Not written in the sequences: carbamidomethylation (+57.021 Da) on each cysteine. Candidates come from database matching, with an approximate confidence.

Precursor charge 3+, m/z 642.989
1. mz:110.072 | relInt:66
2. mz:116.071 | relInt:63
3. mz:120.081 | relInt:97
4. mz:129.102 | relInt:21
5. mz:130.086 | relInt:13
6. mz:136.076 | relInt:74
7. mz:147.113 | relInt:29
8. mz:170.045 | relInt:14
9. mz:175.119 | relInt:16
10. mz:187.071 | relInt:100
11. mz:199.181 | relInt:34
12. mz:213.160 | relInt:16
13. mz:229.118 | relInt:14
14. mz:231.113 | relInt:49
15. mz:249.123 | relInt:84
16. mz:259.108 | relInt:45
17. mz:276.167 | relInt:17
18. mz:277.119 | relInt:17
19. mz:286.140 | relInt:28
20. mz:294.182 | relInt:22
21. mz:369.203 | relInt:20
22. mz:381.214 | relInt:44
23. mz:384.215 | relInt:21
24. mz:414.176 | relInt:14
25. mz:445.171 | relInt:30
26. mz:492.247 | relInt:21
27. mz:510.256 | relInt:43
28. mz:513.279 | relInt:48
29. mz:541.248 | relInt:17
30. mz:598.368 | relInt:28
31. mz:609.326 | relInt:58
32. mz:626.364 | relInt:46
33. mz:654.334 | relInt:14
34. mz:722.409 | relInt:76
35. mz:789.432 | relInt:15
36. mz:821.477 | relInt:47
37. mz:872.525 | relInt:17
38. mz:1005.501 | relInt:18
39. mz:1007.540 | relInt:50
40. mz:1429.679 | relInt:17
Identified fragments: 175.12 [y1], 369.20 [y3], 541.25 [y5], 654.33 [y6], 199.18 [a2], 110.07 [immonium H], 120.08 [immonium F]
Best hit: LIQELLFEDGDLGDGHR - likely; IIQELLFEDGDLGDGHR - long shot
Leucine and isoleucine cannot be told apart here.
Measured neutral mass: 1925.945 Da

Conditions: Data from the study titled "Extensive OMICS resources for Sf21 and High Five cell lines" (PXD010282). The study's record names Spodoptera frugiperda and Trichoplusia ni. Recorded for this sample: strain: Sf21; material: cells; extract: tryptic peptides, high pH reversed-phase prefractionated; method: MaxQuant Andromeda peak list, HCD FTMS. Digested with trypsin. Charge deconvolution was applied to those fragments whose charge was readable.